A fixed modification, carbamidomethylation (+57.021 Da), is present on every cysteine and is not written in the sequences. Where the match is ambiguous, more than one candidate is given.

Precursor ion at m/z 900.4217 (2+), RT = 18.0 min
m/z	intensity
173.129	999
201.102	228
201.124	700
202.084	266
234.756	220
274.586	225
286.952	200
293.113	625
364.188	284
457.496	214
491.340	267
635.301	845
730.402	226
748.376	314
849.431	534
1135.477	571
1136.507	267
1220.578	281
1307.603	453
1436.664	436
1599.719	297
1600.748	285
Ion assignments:
a_2 173.129
b_2 201.124
SN internal 202.084
YE internal 293.113
b_3 364.188
y_6 635.301
y_7 748.376
y_8 849.431
y_11 1220.578
y_12 1307.603
y_13 1436.664
y_14 1599.719
Interpretation: TVYESQNETISNTDAK
Est. probability: 90%
Modifications: none | Mass error: +3.7 ppm | Backbone bonds with an ion: 7 of 15

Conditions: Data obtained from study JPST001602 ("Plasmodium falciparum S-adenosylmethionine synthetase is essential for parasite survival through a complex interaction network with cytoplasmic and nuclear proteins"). For digestion, trypsin was used. Fragmentation type: HCD.